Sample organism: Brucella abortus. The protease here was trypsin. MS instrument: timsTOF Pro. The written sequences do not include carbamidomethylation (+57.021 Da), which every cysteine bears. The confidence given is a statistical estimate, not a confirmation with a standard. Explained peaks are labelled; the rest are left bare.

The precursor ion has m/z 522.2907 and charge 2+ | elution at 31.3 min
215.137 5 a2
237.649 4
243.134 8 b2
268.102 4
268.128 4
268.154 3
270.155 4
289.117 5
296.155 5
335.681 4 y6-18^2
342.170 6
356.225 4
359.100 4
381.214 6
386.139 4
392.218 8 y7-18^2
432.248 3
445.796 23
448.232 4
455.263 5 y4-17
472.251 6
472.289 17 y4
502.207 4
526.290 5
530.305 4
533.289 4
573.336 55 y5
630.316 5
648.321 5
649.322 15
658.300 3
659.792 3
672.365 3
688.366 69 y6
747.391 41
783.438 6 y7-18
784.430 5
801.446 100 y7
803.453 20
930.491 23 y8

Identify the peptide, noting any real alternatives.
IEIDTPSLR - 0.99